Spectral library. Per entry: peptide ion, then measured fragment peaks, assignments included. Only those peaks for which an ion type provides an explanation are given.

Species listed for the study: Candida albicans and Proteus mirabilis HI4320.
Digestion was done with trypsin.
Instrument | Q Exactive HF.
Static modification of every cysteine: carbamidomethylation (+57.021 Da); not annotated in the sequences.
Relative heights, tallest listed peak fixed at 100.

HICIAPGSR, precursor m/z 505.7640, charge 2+
157.133 10 int(IA-CO)
158.092 11 y1-NH3
175.119 32 y1
185.128 7 int(IA)
223.156 100 a2
242.114 6 int(PGS)
245.128 7 y2-NH3
246.127 7 int(IC-CO)
251.150 29 b2
274.122 11 int(IC)
345.160 5 int(CIA)
399.199 30 y4-NH3
416.225 19 y4
470.239 7 y5-NH3
487.264 14 y5
600.347 13 y6
760.377 68 y7
873.462 23 y8
Match confidence: 99%

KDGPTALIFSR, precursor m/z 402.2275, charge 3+
120.081 41 imm F
158.092 19 y1-NH3
175.119 100 y1
244.129 6 b2
245.124 17 y2-NH3
262.150 21 y2
391.206 6 y3-H2O
392.193 16 y3-NH3
409.219 65 y3
522.303 41 y4
570.287 14 b6
683.368 6 b7
Match confidence: 99%

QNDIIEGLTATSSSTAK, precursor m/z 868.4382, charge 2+
129.103 100 y1-H2O
130.087 20 y1-NH3
147.113 26 y1
201.124 21 y2-NH3
215.140 20 int(LT)
218.150 17 y2
225.098 20 b2-H2O
226.082 53 b2-NH3
243.109 21 b2
319.199 18 y3
340.125 80 b3-H2O
341.109 98 b3-NH3
343.160 19 int(NDI)
358.136 96 b3
406.230 21 y4
443.223 15 a4
453.211 36 b4-H2O
454.191 45 b4-NH3
471.219 35 b4
493.262 36 y5
580.293 41 y6
681.343 30 y7
752.372 39 y8
853.427 49 y9
966.508 18 y10
1023.535 62 y11
1134.562 18 y12-H2O
1152.572 52 y12
1265.658 39 y13
Match confidence: 99%

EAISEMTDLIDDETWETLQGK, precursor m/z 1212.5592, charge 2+
129.102 21 y1-H2O
173.092 31 a2
183.076 27 b2-H2O
199.071 33 int(SE-H2O)
201.087 100 b2
204.134 50 y2
217.081 70 int(SE)
296.160 24 b3-H2O
312.154 20 int(ISE-H2O)
314.176 56 b3
315.165 57 y3-NH3
330.113 18 int(SEM-H2O)
330.165 27 int(ISE)
332.192 60 y3
348.123 52 int(SEM)
383.191 32 b4-H2O
445.277 51 y4
512.235 38 b5-H2O
530.248 17 b5
546.324 85 y5
675.367 49 y6
861.449 33 y7
877.356 21 b8
962.497 26 y8
1206.551 17 y10
1321.583 34 y11
1434.665 26 y12
Match confidence: 99%